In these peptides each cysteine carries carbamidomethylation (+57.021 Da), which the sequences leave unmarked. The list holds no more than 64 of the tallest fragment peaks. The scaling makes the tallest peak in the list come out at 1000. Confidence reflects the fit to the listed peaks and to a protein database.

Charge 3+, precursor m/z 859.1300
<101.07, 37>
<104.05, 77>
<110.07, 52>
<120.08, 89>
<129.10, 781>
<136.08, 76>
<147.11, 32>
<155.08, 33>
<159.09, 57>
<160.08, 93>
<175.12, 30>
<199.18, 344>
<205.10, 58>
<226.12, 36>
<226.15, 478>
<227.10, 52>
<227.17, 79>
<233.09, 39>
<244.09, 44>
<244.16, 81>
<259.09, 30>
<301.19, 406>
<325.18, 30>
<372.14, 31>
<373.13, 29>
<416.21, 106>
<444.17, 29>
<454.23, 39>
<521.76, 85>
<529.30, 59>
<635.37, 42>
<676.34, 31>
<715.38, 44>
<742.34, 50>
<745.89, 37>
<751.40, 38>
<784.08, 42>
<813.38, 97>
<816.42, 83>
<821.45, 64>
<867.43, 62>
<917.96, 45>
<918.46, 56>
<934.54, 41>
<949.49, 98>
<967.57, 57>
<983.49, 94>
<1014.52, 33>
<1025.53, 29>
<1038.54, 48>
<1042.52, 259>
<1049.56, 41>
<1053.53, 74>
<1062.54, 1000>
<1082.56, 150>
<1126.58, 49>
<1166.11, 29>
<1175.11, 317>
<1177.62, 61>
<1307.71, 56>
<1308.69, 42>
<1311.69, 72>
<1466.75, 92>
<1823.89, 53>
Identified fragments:
147.11	y1
244.16	y2
301.19	y3
416.21	y4
529.30	y5
715.38	y6
816.42	y7
1042.52	y9
521.76	y9 2+
1311.69	y12
949.49	y17 2+
1062.54	y19 2+
1126.58	y20 2+
751.40	y20 3+
1175.11	y21 2+
227.17	b2
129.10	y1-H2O
226.15	y2-H2O
1053.53	y19-H2O 2+
1166.11	y21-H2O 2+
199.18	a2
155.08	GP internal
227.10	PE internal
244.09	ADG internal
742.34	PETWID internal
120.08	immonium F
159.09	immonium W
Suggested sequence: IIPKPEFPRADGIVPETWIDGPK
Reliability: 99%
Close rivals: none
Modified residues: none
Chemical formula: C121H187N29O33
Calculated mass: 2574.3846 Da
Share of listed intensity explained: 71%
Source protein: Large ribosomal subunit protein uL24m (MRPL24, Q96A35)
Residues whose order the peaks leave open: P5-E6, F7-D11, G12-V14, P15-E16

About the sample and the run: This one is from Homo sapiens. Experimental condition: strain: HEK293; material: cells; extract: total proteome; method: SILAC labelling; fraction: 12. Digestion of the proteins employed trypsin. Frag. method: HCD.